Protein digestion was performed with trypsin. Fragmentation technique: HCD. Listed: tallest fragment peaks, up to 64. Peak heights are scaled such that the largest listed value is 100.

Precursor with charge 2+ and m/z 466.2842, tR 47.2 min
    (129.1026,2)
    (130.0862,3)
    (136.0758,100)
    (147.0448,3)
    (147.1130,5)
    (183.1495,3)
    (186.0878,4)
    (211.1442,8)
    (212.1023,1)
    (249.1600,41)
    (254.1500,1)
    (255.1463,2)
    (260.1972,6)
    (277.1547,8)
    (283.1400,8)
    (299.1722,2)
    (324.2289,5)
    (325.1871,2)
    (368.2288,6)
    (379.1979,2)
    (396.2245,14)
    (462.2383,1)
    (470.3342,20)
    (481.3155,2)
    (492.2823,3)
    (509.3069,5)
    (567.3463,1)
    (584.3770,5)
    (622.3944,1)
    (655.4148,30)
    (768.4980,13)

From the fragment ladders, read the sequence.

The precursor appears at m/z 466.2842 with charge 2+; its neutral mass is 930.554 Da.

Start at 19.018 (water plus a proton) and follow the y series from the C-terminus:
y1 147.1130: +128.0952 = K
y2 260.1972: +113.0842 = L/I
y4 470.3342: +210.1370 = a gap that fits L/I + P (order open)
y5 584.3770: +114.0428 = N
y6 655.4148: +71.0378 = A
y7 768.4980: +113.0832 = L/I
Remaining mass between the last y ion and MH+: 163.06 = Y

Reading the b ions from the N-terminus, with a proton (1.007) as the start:
b2 277.1547: +276.1474 = a gap that fits L/I + Y (order open)
b4 462.2383: +185.0836 = a gap that fits A + N, or G + Q (order open)

So far the sequence reads YLAN[210.1370 Da]LK, with masses in place of the unread parts. Leu and Ile weigh the same, so both are written L.

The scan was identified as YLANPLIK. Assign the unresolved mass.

- PL: calculated 210.137, observed 210.1370
Calculated mass 930.554 Da; observed 930.554 Da.

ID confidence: 0.99
Fragment matches: y1-H2O at 129.1026, y1-NH3 at 130.0862, imm Y at 136.0758, y1 at 147.1130, PL-CO internal at 183.1495, AN internal at 186.0878, PL internal at 211.1442, NP internal at 212.1023, a2 at 249.1600, y2 at 260.1972, b2 at 277.1547, ANP internal at 283.1400, LAN internal at 299.1722, PLI internal at 324.2289, NPL internal at 325.1871, LANP internal at 396.2245, b4 at 462.2383, y4 at 470.3342, y5-NH3 at 567.3463, y5 at 584.3770, y6 at 655.4148, y7 at 768.4980